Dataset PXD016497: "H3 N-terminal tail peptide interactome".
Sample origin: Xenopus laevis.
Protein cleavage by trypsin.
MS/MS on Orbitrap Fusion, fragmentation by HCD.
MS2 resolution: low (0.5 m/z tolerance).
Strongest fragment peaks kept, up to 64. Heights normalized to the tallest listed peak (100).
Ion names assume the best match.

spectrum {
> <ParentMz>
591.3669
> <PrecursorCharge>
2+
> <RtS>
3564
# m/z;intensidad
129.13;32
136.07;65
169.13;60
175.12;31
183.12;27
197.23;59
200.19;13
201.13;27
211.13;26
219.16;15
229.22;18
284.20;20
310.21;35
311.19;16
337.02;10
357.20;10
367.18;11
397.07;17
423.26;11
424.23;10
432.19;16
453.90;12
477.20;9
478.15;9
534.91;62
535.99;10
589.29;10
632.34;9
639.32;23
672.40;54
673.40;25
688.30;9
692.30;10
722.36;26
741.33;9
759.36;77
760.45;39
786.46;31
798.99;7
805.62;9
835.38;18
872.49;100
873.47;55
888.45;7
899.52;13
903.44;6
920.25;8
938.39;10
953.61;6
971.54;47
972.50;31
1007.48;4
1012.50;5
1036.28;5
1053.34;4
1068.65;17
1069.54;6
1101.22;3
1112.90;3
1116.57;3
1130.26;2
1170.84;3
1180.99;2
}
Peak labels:
mz,ion
175.12,y1
672.40,y6
337.02,y6^2
759.36,y7
872.49,y8
971.54,y9
1068.65,y10
534.91,y10^2
211.13,b2
310.21,b3
423.26,b4
1007.48,b10
741.33,y7-H2O
953.61,y9-H2O
589.29,b6-H2O
183.12,a2
673.40,y6 iso1
760.45,y7 iso1
873.47,y8 iso1
972.50,y9 iso1
1069.54,y10 iso1
Leading candidate: IPVLSPSTIVR
Probability: 99%
Competing matches: none
Mods: none
Molecular formula: C54H96N14O15
Calculated monoisotopic mass: 1180.7180 Da
Precursor mass error: +1.1 ppm
Matched intensity: 51%
Cleavages seen: 6 of 10
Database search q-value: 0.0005
Measured neutral mass: 1180.719 Da
Residues whose order the peaks leave open: P6-V10